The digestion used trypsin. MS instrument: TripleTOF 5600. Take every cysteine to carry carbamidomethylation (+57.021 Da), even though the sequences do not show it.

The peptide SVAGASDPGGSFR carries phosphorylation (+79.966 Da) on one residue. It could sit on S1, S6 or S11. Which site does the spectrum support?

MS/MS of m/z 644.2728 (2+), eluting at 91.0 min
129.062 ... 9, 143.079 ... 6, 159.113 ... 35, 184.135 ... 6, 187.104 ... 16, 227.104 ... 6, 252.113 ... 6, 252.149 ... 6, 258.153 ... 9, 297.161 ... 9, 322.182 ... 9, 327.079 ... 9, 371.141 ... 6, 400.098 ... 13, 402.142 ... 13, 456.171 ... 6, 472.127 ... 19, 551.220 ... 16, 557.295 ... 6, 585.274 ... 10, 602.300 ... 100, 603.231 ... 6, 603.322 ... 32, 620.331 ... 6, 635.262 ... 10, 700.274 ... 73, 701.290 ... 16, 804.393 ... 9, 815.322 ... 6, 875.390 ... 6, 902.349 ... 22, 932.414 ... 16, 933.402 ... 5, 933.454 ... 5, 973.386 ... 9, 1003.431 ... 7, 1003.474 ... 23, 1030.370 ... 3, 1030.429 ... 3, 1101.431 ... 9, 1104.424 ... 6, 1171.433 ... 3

S11, not S6, is consistent with y5 at 603.231, y6 at 700.274 and y7 at 815.322. ion(s): y11^2 at 551.220, y6 at 700.274 and y8 at 902.349 | fits: S11 | does not fit: S1. The residue carrying it is S11: SVAGASDPGGS(+79.97)FR.

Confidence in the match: 99%
Interpreted peaks: 159.113 is a2, 187.104 is b2, 297.161 is b4-H2O, 322.182 is y2, 551.220 is y11^2, 602.300 is y6-H3PO4, 603.231 is y5, 635.262 is precursor-H2O^2, 700.274 is y6, 815.322 is y7, 875.390 is y9-H3PO4, 902.349 is y8, 932.414 is y10-H3PO4, 973.386 is y9, 1003.474 is y11-H3PO4, 1101.431 is y11